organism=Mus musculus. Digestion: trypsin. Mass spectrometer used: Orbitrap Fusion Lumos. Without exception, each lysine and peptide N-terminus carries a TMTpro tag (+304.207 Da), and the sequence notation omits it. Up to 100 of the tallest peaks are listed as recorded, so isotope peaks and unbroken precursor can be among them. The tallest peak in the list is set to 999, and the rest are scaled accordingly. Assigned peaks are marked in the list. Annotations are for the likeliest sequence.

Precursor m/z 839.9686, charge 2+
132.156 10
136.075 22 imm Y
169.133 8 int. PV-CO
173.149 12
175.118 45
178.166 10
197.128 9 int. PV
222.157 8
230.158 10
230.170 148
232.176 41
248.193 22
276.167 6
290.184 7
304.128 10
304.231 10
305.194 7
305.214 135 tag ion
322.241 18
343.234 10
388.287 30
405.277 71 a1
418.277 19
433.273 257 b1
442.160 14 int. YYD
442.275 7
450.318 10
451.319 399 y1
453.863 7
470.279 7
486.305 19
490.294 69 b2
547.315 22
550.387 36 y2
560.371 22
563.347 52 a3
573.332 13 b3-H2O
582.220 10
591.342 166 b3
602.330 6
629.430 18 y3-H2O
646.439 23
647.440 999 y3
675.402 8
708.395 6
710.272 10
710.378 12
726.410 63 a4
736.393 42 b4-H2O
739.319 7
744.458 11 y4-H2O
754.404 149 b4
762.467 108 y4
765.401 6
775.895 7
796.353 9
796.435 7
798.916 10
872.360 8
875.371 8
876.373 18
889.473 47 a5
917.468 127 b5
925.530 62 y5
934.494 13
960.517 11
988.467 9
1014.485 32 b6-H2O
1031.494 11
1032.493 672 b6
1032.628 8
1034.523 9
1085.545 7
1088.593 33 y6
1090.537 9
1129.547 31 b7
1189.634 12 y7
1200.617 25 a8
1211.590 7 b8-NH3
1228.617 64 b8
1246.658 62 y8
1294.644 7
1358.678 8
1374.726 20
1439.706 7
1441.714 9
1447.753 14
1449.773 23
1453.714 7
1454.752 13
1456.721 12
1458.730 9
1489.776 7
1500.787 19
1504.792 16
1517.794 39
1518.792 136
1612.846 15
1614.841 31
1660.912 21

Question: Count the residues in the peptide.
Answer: Peptide length = 9 residues.

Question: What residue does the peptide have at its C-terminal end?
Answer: Lysine, written K.

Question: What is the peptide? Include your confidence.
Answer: QGTYYDPVK
Match probability: 99%